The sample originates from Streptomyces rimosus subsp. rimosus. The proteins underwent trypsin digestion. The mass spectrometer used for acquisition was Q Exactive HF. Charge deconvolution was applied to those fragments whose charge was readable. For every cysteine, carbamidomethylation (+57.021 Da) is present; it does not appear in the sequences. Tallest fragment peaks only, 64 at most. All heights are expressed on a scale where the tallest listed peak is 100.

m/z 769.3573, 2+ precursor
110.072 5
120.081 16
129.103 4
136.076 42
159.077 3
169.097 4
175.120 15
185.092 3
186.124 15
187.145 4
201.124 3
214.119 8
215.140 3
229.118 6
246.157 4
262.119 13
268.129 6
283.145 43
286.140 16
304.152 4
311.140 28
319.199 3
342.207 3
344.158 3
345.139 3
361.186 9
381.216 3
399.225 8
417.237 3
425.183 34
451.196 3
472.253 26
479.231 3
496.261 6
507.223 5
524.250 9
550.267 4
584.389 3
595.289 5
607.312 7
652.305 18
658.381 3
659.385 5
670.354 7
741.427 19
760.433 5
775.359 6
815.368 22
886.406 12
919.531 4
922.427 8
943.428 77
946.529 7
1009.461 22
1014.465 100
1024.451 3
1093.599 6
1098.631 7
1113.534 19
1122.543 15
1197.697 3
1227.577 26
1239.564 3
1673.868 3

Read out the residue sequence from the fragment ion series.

From precursor m/z 769.3573 and charge 2+, the neutral mass comes to 1536.700 Da.

y series, read from the C-terminus, beginning at water plus a proton (19.018):
y1 175.120: +156.102 = R
y? 361.186: +186.066 = a mass that would fit W, or A + D, or E + G
y? 815.368: +454.182 = residues not identified by this step
y? 1113.534: +298.166 = residues not identified by this step
y? 1227.577: +114.043 = N
Step from the final y ion to the whole peptide (MH+): 310.13 = a mass that would fit F + Y

b ladder from the N-terminus, baseline proton = 1.007:
b2 311.140: +310.133 = a mass that would fit F + Y
b3 425.183: +114.043 = N
b4 524.250: +99.067 = V
b5 595.289: +71.039 = A
b6 652.305: +57.016 = G
b8 886.406: +234.101 = a mass that would fit A + Y, or F + S, or H + P
b9 943.428: +57.022 = G
b10 1014.465: +71.037 = A

Across the two ladders, b 652.305 to the complement of y 815.368: 71.04 = A
Across the two ladders, b 886.406 to the complement of y 815.368: 163.06 = Y
Across the two ladders, b 1014.465 to the complement of y 361.186: 163.06 = Y

The steps fix <gap 310.133>NVAGAYGAY<gap 186.066>R, where a mass stands for residues that they leave open.

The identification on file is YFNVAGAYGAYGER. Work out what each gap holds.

310.133 = YF (calculated 310.132)
186.066 = GE (calculated 186.064)
Total: 1536.700 Da calculated, 1536.700 Da from the precursor.

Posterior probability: 99%
Fragment matches:
ion	m/z
F immonium	120.081
Y immonium	136.076
y1	175.120
internal-NV-CO	186.124
internal-NV	214.119
internal-FN	262.119
a2	283.145
b2	311.140
y3-NH3	344.158
y3	361.186
b3	425.183
b4-NH3	507.223
b4	524.250
b5	595.289
b6	652.305
y7	815.368
b8	886.406
b9	943.428
b10	1014.465
y11	1113.534
y12	1227.577